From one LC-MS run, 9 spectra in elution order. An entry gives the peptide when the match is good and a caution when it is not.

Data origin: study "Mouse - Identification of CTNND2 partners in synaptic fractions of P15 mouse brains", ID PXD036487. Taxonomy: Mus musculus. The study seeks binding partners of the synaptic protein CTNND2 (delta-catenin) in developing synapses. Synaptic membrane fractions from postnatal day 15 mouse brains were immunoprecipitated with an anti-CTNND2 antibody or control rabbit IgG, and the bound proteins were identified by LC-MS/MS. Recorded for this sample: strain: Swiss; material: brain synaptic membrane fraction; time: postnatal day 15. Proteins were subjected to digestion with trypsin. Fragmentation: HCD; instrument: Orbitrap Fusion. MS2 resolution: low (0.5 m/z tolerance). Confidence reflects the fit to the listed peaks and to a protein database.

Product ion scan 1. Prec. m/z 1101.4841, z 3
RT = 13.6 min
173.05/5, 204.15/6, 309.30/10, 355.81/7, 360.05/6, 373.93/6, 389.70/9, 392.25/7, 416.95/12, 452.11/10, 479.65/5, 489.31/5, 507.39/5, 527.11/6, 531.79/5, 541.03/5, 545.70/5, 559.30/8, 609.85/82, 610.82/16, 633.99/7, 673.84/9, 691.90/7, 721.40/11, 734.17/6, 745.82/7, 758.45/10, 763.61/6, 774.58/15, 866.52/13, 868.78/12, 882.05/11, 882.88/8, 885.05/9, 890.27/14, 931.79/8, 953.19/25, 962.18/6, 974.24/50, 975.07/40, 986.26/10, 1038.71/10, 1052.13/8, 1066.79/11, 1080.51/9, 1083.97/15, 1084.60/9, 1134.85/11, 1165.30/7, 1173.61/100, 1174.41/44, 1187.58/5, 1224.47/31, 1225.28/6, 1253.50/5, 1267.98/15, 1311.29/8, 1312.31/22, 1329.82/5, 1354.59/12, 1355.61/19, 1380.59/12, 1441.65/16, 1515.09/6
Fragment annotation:
389.70 y7++
392.25 a5
507.39 b6
559.30 y17+++
609.85 y12++
673.84 y13++
721.40 y6
745.82 y15++
774.58 y16++
882.05 y18++
974.24 y20++
1173.61 y24++
1224.47 y25++
1253.50 b28-H2O++
1267.98 y26++
1311.29 y27++
1354.59 y28++
1355.61 b15
1441.65 y30++
Peptide candidates:
* TSSGSSSSSSTPSSQPSSQGGSQPGSQAGSSERSR via the M+1 peak: 99%
Elemental formula: C124H205N45O61 | Calculated mass: 3300.4323 Da | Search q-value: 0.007 | Taxon: Mus musculus | Measured neutral mass: 3301.430 Da (M+1 peak)

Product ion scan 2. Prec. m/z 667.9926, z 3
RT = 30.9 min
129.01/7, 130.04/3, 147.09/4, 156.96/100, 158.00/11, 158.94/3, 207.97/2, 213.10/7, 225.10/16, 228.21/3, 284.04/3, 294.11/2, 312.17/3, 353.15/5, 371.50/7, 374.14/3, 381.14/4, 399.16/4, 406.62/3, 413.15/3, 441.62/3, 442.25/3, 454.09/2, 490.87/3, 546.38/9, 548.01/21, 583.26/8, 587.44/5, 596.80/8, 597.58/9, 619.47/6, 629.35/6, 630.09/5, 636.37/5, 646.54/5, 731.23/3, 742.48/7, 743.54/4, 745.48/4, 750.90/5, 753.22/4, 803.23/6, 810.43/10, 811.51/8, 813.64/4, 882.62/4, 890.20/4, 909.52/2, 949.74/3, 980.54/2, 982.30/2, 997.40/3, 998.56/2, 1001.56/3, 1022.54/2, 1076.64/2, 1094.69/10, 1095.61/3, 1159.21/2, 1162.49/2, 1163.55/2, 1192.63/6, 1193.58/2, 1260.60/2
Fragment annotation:
147.09 y1
156.96 b3++
225.10 b2
228.21 y2-H2O
294.11 b3-H2O
312.17 b3
381.14 b4-H2O
399.16 b4
490.87 y9++
546.38 y5
583.26 b6
596.80 y11++
742.48 y7
743.54 y7 iso1
810.43 b8
882.62 y9-H3PO4
909.52 y8
980.54 y9
1022.54 b10
1094.69 y11-H3PO4
1162.49 b12-H3PO4
1192.63 y11
1193.58 y11 iso1
1260.60 b12
Peptide candidates:
* SHSSPSLNPDAS(+79.97)PVTAKVK: 99%
Elemental formula: C82H137N24O32P | Calculated mass: 2000.9568 Da | Taxon: Mus musculus | Measured neutral mass: 2000.956 Da

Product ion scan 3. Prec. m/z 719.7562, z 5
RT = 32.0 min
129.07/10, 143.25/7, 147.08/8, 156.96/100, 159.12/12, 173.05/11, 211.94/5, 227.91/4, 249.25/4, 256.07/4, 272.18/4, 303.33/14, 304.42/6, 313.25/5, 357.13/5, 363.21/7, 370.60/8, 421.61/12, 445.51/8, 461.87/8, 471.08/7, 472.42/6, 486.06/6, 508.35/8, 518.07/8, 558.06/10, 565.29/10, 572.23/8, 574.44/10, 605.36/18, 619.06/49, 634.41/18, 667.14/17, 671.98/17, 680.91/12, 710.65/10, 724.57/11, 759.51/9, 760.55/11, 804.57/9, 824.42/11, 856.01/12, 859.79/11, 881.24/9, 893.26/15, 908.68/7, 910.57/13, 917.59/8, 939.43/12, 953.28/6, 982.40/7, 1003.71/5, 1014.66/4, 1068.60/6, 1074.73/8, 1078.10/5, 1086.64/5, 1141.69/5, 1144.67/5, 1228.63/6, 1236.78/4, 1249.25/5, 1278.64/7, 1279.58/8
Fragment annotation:
156.96 y1-H2O
303.33 y5++ or b2-NH3
508.35 y4
574.44 b10++
605.36 y5
619.06 y12++
667.14 b5 or b12++
759.51 b14++
824.42 a7
881.24 y17++
917.59 b18++
939.43 b28+++
953.28 y19++
1003.71 y20++
1068.60 y10
1074.73 y22++
1236.78 y12
Peptide candidates:
* YRPLHNAASHEGLAATSGSPPRSAPSSDSSPSFVR via the M+1 peak: 90%
Elemental formula: C153H237N49O52 | Calculated mass: 3592.7407 Da | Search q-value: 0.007 | Taxon: Mus musculus | Measured neutral mass: 3593.745 Da (M+1 peak)

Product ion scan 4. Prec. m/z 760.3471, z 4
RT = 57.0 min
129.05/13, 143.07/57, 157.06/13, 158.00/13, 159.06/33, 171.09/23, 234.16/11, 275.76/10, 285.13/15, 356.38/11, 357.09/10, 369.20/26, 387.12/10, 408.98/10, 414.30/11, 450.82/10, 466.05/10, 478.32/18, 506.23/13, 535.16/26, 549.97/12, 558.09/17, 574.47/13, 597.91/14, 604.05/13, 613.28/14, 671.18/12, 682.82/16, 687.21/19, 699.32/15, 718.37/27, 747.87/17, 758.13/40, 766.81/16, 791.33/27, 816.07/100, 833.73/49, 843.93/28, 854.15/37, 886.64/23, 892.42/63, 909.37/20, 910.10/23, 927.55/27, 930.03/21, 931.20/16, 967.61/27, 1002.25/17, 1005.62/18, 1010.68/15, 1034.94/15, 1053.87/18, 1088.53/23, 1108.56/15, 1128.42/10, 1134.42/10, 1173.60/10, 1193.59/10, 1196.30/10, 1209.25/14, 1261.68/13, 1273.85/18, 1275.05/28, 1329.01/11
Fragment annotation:
129.05 a1 or y1-H2O
159.06 imm(W)
234.16 y2
414.30 b3
466.05 b7++
478.32 y4
535.16 y5
854.15 b22+++
886.64 b23+++
909.37 y16++
1010.68 y18++
1053.87 y19++
1261.68 y11
1329.01 b23++
Peptide candidates:
* REQEWDSSSDGTERLPEEEEIGPFSK via the M+1 peak: 90%
Elemental formula: C128H193N35O51 | Calculated mass: 3036.3585 Da | Taxon: Mus musculus | Measured neutral mass: 3037.359 Da (M+1 peak)

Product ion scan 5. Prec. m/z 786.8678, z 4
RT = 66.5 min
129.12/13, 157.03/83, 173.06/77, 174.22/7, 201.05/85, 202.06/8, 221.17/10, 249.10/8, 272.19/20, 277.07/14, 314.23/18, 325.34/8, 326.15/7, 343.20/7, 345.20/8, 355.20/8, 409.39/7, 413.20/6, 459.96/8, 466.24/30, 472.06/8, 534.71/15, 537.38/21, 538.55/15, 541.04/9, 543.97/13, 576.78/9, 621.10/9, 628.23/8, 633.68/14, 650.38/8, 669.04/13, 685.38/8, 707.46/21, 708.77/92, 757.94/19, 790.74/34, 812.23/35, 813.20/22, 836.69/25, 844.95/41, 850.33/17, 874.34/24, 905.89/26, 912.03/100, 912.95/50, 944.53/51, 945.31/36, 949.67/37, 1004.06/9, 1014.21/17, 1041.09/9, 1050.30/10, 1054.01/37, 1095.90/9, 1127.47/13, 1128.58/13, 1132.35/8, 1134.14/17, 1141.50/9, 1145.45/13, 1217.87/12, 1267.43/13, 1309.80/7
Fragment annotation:
173.06 a2
201.05 b2
272.19 y2
314.23 b3
409.39 y3
466.24 y4
537.38 y5
650.38 y6
707.46 y7
844.95 y23+++
912.03 y25+++ or y26-H3PO4+++
944.53 y26+++
1095.90 y20++ or y21-H3PO4++
1217.87 y23-H3PO4++ or y22++
Peptide candidates:
* SLLPSDPM(+15.99)PSKNIS(+79.97)LSSEEEAEGLAGHPR: 30%
* SLLPSDPM(+15.99)PSKNISLS(+79.97)SEEEAEGLAGHPR: 25%
* SLLPSDPM(+15.99)PSKNISLSS(+79.97)EEEAEGLAGHPR: 20%
* SLLPSDPM(+15.99)PS(+79.97)KNISLSSEEEAEGLAGHPR: 10%
Same sequence; the site is what is uncertain.
Taxon: Mus musculus | Measured neutral mass: 3143.442 Da

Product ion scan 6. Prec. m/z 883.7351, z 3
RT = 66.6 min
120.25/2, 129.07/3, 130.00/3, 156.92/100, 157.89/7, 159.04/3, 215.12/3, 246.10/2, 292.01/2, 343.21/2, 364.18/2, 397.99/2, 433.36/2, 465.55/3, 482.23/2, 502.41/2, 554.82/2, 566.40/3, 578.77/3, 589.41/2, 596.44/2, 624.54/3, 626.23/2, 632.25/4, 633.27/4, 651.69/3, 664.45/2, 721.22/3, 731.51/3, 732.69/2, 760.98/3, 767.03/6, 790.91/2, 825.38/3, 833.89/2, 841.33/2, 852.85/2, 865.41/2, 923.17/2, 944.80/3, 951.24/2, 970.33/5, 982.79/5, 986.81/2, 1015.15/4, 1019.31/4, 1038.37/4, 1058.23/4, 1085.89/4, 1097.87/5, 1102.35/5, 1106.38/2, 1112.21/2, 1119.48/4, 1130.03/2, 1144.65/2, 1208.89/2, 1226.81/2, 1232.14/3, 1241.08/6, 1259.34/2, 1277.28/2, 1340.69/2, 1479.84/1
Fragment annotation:
120.25 imm(F)
156.92 y1-H2O
215.12 y2-NH3
502.41 b4
589.41 b5
825.38 y7
865.41 b7
1144.65 b20++
Peptide candidates:
* QFLISM(+15.99)ENEQVGVFANDSDFEGR via the M+1 peak: 60%
Measured neutral mass: 2648.183 Da (M+1 peak)

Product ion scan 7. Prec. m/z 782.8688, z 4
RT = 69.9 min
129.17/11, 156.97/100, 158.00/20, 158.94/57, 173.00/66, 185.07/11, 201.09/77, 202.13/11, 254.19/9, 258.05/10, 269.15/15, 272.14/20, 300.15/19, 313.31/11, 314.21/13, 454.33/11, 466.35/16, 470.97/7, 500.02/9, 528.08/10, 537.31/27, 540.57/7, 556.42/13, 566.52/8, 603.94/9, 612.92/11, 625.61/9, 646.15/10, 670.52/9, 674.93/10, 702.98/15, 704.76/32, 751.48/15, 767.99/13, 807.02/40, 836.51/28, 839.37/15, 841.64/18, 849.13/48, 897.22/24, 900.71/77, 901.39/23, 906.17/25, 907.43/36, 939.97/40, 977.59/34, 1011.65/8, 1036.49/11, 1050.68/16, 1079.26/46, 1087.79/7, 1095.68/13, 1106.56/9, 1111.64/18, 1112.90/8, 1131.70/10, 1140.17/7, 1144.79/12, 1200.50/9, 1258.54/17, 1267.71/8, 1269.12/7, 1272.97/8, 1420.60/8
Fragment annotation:
173.00 a2
201.09 b2
254.19 y2-H2O
269.15 y5++
272.14 y2
314.21 b3
454.33 y9++
466.35 y4
528.08 y15+++
537.31 y5
807.02 y22+++ or y23-H3PO4+++
836.51 y8
907.43 y9
1036.49 y10
1111.64 b20++
1144.79 y21++
1258.54 y23++
1267.71 b12
Peptide candidates:
* SLLPSDPMPSKNIS(+79.97)LSSEEEAEGLAGHPR: 35%
* SLLPSDPMPSKNISLS(+79.97)SEEEAEGLAGHPR: 30%
* SLLPSDPMPSKNISLSS(+79.97)EEEAEGLAGHPR: 25%
* SLLPSDPMPS(+79.97)KNISLSSEEEAEGLAGHPR: 5%
Same sequence; the site is what is uncertain.
Taxon: Mus musculus | Measured neutral mass: 3127.446 Da

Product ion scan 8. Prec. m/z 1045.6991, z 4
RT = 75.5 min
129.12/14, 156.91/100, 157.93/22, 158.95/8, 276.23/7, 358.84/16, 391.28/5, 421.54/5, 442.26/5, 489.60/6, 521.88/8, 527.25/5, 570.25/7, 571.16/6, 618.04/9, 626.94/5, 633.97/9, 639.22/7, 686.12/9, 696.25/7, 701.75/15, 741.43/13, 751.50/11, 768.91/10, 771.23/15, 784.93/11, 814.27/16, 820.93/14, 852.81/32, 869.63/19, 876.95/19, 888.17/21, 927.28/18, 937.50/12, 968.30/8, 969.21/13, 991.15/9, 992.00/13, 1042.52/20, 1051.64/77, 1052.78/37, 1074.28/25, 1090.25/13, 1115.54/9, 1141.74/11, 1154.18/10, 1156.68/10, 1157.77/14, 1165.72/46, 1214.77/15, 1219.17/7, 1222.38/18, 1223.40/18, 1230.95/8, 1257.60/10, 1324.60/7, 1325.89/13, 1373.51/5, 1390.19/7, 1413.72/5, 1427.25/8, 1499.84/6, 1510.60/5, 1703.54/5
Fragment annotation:
129.12 a2 or y1-H2O
156.91 b2
442.26 y4
521.88 y9++
570.25 y5
686.12 y12++
784.93 b16-H3PO4++
814.27 y7
852.81 y15++
869.63 b17++
876.95 b18-H3PO4++
888.17 y16++
927.28 y8
937.50 y17++
968.30 b10
991.15 b21-H3PO4++
1042.52 y9
1051.64 y19++
1154.18 b23++
1156.68 y22-H2O++
1165.72 y22++
1222.38 y23++ or a12
1257.60 y24++
1413.72 b29-H3PO4++
1703.54 y15
Peptide candidates:
* VGAKGPQQDSDS(+79.97)DDGEALGGNPMVAGFQDDVDIEDQTHGK: 55%
* VGAKGPQQDS(+79.97)DSDDGEALGGNPMVAGFQDDVDIEDQTHGK: 35%
Same sequence; the site is what is uncertain.
Taxon: Mus musculus | Measured neutral mass: 4178.767 Da

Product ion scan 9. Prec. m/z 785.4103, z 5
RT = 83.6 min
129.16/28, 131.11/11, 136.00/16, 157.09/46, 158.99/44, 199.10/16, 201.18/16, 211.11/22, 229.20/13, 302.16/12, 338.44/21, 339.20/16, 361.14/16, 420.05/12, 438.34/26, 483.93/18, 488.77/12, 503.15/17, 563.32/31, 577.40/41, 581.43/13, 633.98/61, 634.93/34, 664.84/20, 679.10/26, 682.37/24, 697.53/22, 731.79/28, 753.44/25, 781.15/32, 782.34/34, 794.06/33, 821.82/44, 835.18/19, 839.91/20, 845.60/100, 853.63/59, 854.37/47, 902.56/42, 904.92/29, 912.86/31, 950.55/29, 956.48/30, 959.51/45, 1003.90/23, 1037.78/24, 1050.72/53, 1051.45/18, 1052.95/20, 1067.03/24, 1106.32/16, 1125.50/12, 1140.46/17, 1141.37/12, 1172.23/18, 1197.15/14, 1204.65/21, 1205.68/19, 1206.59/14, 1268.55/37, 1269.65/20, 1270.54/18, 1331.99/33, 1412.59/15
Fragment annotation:
129.16 a1 or y1-H2O
136.00 imm(Y)
229.20 y2-NH3
302.16 b2-H2O
563.32 b4
577.40 b10++
633.98 b11++
682.37 b12++
845.60 b15++
853.63 y15++
950.55 b17-H2O++ or y8-NH3
959.51 b17++
1050.72 b19-H2O++
1125.50 a10
1172.23 b32+++ or y21-H2O++
1268.55 y11
1269.65 y11 iso1
Peptide candidates:
* RYQDAPGVEHIPVVQIDLSVPLKVPGM(+15.99)PMSDQYVK via the M+1 peak: 50%
* RYQDAPGVEHIPVVQIDLSVPLKVPGMPM(+15.99)SDQYVK via the M+1 peak: 30%
* RYQDAPGVEHIPVVQIDLSVPLKVP(+15.99)GMPMSDQYVK via the M+1 peak: 5%
Same sequence; the site is what is uncertain.
Taxon: Mus musculus | Measured neutral mass: 3922.015 Da (M+1 peak)